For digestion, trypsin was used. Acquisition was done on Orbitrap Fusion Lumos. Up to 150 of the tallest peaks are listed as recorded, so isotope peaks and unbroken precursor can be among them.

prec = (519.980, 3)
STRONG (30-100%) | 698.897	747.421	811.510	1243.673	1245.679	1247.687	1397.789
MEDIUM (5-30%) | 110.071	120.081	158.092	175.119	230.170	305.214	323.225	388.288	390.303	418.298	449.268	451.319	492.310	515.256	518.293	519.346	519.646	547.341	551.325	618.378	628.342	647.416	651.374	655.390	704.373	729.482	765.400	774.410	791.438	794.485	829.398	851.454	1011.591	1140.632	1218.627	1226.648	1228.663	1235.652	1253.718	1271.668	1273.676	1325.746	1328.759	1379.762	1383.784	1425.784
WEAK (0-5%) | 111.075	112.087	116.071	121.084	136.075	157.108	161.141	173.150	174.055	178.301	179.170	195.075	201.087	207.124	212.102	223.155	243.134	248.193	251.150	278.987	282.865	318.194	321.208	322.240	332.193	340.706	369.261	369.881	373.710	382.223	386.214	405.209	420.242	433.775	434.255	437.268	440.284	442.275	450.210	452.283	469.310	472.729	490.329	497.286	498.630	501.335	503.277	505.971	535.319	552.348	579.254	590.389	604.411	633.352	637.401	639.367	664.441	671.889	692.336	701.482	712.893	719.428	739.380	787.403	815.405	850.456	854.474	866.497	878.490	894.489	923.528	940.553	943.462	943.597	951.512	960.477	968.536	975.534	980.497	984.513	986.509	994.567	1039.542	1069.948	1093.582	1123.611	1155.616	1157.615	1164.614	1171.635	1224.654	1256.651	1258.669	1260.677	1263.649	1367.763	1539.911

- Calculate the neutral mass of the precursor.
  (m/z − 1.00728) × 3 = 1556.918 Da.

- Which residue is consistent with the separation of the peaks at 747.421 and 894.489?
  A residue mass of 147.068, that of phenylalanine (F), matches the observed gap of 147.068.

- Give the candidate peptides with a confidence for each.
  (+304.21)-LEAEFGK(+304.21)R
Reliability: 99%

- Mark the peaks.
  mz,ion
112.09,imm(R-NH3)
120.08,imm(F)
121.08,imm(F) M+1
157.11,y1-H2O
158.09,y1-NH3
175.12,y1
305.21,whole tag
390.30,a1
418.30,b1
547.34,b2
618.38,b3
637.40,FGK(+304.21) internal
647.42,y3-NH3
664.44,y3
719.43,a4
747.42,b4
794.49,y4-NH3
811.51,y4
866.50,a5
894.49,b5
923.53,y5-NH3
940.55,y5
951.51,b6
994.57,y6-NH3
1011.59,y6
1123.61,y7-NH3
1140.63,y7

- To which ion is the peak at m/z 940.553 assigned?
  The signal at m/z 940.553 corresponds to y5, namely the last 5 residues (EFGKR), charge 1+.

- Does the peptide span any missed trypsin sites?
  1, on the C-terminal side of K7.